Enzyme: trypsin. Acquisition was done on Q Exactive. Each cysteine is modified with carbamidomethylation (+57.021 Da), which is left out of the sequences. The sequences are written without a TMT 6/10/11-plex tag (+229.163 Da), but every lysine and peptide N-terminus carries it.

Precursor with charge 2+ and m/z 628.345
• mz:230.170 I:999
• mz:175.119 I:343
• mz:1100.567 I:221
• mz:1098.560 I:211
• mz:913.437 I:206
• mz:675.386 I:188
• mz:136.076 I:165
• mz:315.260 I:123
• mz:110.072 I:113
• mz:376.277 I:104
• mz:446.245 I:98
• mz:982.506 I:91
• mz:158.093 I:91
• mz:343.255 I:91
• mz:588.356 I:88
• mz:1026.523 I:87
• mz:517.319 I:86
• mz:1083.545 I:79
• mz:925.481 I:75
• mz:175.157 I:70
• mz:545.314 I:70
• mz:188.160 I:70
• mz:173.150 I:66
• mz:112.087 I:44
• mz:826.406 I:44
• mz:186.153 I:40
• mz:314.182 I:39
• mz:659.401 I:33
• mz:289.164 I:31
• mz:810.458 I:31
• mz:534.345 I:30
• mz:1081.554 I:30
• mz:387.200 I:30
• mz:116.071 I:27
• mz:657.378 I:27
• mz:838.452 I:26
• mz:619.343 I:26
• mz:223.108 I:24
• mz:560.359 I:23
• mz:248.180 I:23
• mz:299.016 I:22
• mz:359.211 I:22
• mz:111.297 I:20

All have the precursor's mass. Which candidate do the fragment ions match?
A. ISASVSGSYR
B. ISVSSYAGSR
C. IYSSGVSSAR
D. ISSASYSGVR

It's D: ISSASYSGVR.

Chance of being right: 99%
Matched peaks: immonium R-NH3 (112.087), immonium Y (136.076), y1-NH3 (158.093), y1 (175.119), whole tag (230.170), y3-NH3 (314.182), a1 (315.260), b1 (343.255), b3 (517.319), a4 (560.359), b4 (588.356), precursor-H2O++ (619.343), b5-H2O (657.378), b5 (675.386), a6 (810.458), y8 (826.406), b6 (838.452), y9 (913.437), b7 (925.481), b8 (982.506)